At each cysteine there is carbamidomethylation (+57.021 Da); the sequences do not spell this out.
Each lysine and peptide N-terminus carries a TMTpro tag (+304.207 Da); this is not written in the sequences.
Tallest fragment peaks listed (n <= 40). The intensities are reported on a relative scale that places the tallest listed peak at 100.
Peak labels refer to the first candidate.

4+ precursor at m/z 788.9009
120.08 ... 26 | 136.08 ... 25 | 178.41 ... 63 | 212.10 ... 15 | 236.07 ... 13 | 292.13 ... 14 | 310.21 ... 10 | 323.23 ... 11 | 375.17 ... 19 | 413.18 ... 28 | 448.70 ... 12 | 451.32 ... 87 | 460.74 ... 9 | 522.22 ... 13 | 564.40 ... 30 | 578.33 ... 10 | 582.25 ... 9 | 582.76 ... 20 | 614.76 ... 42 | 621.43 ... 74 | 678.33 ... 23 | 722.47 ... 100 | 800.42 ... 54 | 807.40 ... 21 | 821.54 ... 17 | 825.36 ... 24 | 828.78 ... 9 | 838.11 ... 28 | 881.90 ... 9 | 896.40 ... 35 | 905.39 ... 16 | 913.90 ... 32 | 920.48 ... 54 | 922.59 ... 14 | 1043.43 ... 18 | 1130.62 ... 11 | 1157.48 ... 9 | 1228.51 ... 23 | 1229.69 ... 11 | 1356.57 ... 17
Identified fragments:
451.32	y1 +K
564.40	y2 +L
621.43	y3 +G
722.47	y4 +T
821.54	y5 +V
922.59	y6 +T
678.33	b3 +EED
825.36	b4 +M[Oxidation]
896.40	b5 +A
1043.43	b6 +M[Oxidation]
1157.48	b7 +N
1228.51	b8 +A
1356.57	b9 +Q
292.13	int(YQ)
136.08	immonium Y
Likeliest peptide: EEDM[Oxidation]AM[Oxidation]NAQQDNILYQTVTGLK 0.99
PTMs: oxidation on M4 and oxidation on M6 | Mass error: +2.6 ppm | Share of listed intensity explained: 48% | Bond coverage: 13 of 21 | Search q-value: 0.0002 | Source protein: Serine/threonine-protein kinase RIO1 (RIOK1, Q9BRS2) | Location: 452-473 | Species: Homo sapiens | Measured neutral mass: 3151.574 Da

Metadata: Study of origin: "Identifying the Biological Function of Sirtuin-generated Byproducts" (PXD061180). Organism(s): Homo sapiens. Recorded for this sample: strain: HCT116; material: cell lysate; extract: soluble fraction after 48-58 °C heat gradient; multiplexed treatments: water control, O-acetyl-ADP-ribose, ADP-ribose, nicotinamide, NAD, AMP (1 mM each). Proteins were digested with trypsin. Spectra were acquired by HCD fragmentation; the instrument was Orbitrap Fusion Lumos.